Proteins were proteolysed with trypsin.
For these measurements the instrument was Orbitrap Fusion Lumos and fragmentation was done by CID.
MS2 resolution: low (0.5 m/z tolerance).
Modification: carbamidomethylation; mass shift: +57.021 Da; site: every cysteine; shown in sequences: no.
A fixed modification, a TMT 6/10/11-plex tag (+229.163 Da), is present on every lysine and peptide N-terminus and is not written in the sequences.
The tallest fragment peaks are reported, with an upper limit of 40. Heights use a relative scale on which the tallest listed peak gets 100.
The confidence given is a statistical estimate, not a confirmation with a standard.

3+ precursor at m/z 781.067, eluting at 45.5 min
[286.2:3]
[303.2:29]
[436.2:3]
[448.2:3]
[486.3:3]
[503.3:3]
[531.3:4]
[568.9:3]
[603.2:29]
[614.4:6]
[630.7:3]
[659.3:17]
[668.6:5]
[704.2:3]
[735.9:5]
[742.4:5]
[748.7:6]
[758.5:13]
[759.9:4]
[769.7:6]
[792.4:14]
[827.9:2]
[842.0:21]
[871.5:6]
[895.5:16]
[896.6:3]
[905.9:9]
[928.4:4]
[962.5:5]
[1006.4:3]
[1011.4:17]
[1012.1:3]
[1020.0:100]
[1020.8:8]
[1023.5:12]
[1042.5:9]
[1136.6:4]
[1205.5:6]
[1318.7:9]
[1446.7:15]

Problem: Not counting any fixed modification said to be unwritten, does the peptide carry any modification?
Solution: No, none to report.

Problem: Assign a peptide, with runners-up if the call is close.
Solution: {"QQQQEGNYLQHVQLDQR": 0.99}

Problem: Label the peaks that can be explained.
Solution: y2 (303.2), y4 (531.3), y5 (659.3), y6 (758.5), y7 (895.5), y7^2 (448.2), y8 (1023.5), y9 (1136.6), y9^2 (568.9), y12^2 (735.9), b2 (486.3), b3 (614.4), b4 (742.4), b5 (871.5), b5^2 (436.2), b7 (1042.5), b8 (1205.5), b8^2 (603.2), b9 (1318.7), b10 (1446.7), b11^2 (792.4), b12^2 (842.0), b13^2 (905.9), b14^2 (962.5), b15^2 (1020.0), y2-NH3 (286.2), y8-H2O^2 (503.3), b15-H2O^2 or b15-NH3^2 (1011.4), y7 isotope (896.6)

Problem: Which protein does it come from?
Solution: RanBP-type and C3HC4-type zinc finger-containing protein 1 (RBCK1, Q9BYM8), residues 255 to 271.

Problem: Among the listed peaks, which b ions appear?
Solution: b2, b3, b4, b5, b7, b8, b9, b10, b11, b12, b13, b14 and b15.

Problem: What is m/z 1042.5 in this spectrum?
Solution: Peak m/z 1042.5 -> b7: the first 7 residues (QQQQEGN), charge 1+.

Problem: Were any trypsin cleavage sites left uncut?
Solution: Count: 0.